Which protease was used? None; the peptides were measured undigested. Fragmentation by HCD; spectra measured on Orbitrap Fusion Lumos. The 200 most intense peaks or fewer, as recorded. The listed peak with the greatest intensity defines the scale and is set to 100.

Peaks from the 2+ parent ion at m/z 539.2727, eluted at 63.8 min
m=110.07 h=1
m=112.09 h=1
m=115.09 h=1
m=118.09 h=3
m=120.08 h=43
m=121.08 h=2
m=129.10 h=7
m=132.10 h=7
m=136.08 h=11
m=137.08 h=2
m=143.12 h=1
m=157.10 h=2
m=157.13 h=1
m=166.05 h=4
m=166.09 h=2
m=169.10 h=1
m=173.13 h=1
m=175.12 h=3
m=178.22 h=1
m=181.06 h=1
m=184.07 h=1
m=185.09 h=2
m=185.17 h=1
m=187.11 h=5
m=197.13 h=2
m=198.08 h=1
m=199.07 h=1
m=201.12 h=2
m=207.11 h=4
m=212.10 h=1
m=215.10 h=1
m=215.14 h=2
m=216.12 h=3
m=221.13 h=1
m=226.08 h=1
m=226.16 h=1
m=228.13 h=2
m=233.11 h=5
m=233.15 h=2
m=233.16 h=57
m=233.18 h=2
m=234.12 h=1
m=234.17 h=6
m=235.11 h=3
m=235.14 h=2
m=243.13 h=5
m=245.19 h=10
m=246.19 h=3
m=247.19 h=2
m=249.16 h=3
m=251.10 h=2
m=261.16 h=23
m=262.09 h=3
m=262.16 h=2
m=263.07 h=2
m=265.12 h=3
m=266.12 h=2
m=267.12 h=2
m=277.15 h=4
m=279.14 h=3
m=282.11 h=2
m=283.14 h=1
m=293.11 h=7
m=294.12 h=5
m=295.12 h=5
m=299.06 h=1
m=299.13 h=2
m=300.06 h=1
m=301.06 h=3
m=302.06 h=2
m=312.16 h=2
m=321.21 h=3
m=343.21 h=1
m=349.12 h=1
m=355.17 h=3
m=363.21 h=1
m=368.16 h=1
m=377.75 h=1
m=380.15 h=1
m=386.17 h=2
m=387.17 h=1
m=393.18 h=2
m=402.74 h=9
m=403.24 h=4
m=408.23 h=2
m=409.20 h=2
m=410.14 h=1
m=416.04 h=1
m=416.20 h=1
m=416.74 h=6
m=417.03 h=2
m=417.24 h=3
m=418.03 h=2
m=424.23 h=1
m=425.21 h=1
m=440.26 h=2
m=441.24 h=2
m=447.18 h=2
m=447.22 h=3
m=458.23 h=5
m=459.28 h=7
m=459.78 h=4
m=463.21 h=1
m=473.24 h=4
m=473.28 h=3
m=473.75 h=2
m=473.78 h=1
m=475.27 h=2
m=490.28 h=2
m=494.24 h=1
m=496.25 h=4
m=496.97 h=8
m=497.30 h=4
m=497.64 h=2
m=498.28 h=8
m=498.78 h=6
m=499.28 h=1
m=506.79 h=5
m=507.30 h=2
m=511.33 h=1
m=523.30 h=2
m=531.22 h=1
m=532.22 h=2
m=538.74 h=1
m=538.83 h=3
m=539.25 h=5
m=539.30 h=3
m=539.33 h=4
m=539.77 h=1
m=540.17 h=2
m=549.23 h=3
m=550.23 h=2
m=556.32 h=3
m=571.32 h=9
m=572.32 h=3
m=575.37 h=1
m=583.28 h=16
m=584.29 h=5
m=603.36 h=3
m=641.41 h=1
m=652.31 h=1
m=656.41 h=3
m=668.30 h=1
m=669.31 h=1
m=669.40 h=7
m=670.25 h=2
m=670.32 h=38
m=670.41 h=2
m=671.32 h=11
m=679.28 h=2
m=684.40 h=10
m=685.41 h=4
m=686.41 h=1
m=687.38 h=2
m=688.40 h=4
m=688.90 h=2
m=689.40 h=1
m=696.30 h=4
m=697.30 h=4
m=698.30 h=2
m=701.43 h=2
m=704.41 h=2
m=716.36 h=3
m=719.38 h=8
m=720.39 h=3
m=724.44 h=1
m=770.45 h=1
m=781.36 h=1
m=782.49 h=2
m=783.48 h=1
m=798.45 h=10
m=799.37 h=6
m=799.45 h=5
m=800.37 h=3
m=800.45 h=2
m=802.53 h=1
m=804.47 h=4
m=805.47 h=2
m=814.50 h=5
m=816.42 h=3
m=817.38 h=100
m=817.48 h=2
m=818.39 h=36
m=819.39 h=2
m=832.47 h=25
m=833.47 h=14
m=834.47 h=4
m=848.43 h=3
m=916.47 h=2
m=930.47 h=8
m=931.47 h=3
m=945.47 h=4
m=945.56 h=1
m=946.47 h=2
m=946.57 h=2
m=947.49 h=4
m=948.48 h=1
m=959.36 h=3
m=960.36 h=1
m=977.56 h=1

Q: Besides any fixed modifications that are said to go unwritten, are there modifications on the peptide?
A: No modifications to list.

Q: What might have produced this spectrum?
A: FLFSSAYSR
Estimated confidence: 99%

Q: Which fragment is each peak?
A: 175.12 (y1), 425.21 (y3), 496.25 (y4), 583.28 (y5), 670.32 (y6), 817.38 (y7), 409.20 (y7++), 930.47 (y8), 261.16 (b2), 408.23 (b3), 283.14 (y5-H2O++), 652.31 (y6-H2O), 799.37 (y7-H2O), 233.16 (a2), 207.11 (FS-CO internal), 235.11 (FS internal), 251.10 (YS internal), 112.09 (imm. R-NH3), 120.08 (imm. F), 136.08 (imm. Y), 121.08 (imm. F 13C), 137.08 (imm. Y 13C), 234.17 (a2 13C), 262.16 (b2 13C), 584.29 (y5 13C), 671.32 (y6 13C), 818.39 (y7 13C), 819.39 (y7 13C2), 931.47 (y8 13C)
Probably mixed in: SPNSYFM[+15.9949]DV, charge 2, m/z 538.22; its peaks: 118.09 (y1), 185.09 (b2), 233.11 (y2), 299.13 (b3), 380.15 (y3), 386.17 (b4), 549.23 (b5), 696.30 (b6)